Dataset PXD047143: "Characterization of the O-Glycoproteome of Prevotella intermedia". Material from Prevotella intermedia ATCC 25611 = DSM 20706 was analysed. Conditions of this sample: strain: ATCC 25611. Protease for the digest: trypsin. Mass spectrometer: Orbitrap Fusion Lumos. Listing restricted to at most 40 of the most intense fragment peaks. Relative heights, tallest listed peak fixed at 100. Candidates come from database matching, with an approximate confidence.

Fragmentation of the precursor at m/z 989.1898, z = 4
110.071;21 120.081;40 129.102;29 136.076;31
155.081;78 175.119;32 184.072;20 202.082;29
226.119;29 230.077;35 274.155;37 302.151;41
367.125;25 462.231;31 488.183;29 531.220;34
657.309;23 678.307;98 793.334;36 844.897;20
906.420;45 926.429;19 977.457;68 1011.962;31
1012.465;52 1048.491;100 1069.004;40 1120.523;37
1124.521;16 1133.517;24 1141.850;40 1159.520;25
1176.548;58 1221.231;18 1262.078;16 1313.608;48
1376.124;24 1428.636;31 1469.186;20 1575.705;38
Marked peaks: 175.119 y1 +R; 462.231 y4 +GTE; 678.307 y6 +SE; 793.334 y7 +D; 906.420 y8 +L; 977.457 y9 +A; 1048.491 y10 +A; 1176.548 y11 +Q; 1313.608 y12 +H; 657.309 y12++; 1428.636 y13 +D; 1575.705 y14 +F; 844.897 y15++ +L; 926.429 y16++ +Y; 1011.962 y18++ +GN; 1262.078 y22++; 1376.124 y24++ +LD; 1141.850 y30+++; 230.077 b2 +ND; 531.220 b5 +PGF; 1159.520 y11-NH3; 1124.521 y20-NH3++; 367.125 b4-NH3; 202.082 a2; 155.081 int PG; 226.119 int PQ; 302.151 int PGF; 488.183 int PQM(+15.99)D; 110.071 H immonium; 120.081 F immonium; 136.076 Y immonium; 1012.465 y18++ iso1
Sequence: NDPGFPQM(+15.99)DGKLDEEELGNYLFDHQAALDSEGTER (high)
PTMs: oxidation on M8
Elemental formula: C168H249N45O64S
Error: -0.8 ppm
Share of listed intensity explained: 85%
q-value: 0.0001
Precursor neutral mass: 3952.730 Da
Order not fixed by the main ion series: N1-D2, P3-F5, P6-K11, L12-D13, E14-L17, G18-N19, S30-E31, G32-E34